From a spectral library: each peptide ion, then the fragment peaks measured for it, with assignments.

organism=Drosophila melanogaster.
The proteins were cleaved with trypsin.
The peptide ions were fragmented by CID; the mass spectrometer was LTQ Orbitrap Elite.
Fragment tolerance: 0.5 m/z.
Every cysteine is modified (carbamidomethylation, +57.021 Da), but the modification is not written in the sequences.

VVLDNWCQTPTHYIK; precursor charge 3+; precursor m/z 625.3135
  838.7:999 = y13++
  782.2:167 = y12++
  724.7:70 = y11++
  888.5:55
  683.5:46
  667.7:38 = y10++
  839.5:34
  829.7:33
  559.5:31
  553.5:23
  592.6:22 = y14+++
  837.8:22
  436.4:17
  796.6:17
  547.6:16
  574.2:16
  807.8:16
  684.5:15
  199.2:15
  599.2:15
  597.4:15
  715.8:14
  758.7:14
  590.5:13
  477.6:13
  880.0:12
  759.6:12
  862.5:12
  410.5:12
  546.3:11
  720.4:11
  987.7:11
  565.7:11
  797.9:11
  511.1:11
  773.5:10
  881.2:10
  816.5:10
Reliability: 0.99

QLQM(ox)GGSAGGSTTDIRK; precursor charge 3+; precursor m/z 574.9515
  677.6:999 = y14++
  604.0:899 = y13++
  547.8:562
  732.8:533
  733.5:353 = y6
  541.9:311
  353.4:292 = b3-NH3
  494.8:277
  632.5:244 = y5
  488.8:216
  536.6:196
  546.7:184
  467.9:180 = y9++
  934.7:164 = y9
  645.7:161
  734.4:145 = y6 iso1
  701.5:142 = b7-NH3
  741.7:140 = y15++
  530.2:138
  503.5:130 = y10++
  414.8:126 = b9-H2O++
  613.6:111
  439.1:106
  789.0:102 = b16++ or y16-H2O++
  684.5:89
  513.2:87
  682.5:87
  416.5:84 = y3
  771.5:79 = b8-H2O
  610.3:78
  197.4:78
  499.4:77
  533.1:76
  669.4:75
  678.8:74
  354.3:71 = b3-NH3 iso1
  700.5:70 = b7-H2O
  545.4:66
  477.2:65
  410.8:65
  520.4:64
  709.7:64
  196.0:64
  479.6:63
  780.1:63
  316.8:63
  534.3:63
  531.5:63 = y4
  483.3:60
  605.8:60
  938.5:60
  773.6:59
  747.6:59
  386.3:59
  449.9:58
  535.9:56
  820.6:55 = y7
  595.0:55
  500.4:54
  710.5:54
  214.1:54
  406.4:54
  764.0:53
  751.4:52
Reliability: 0.99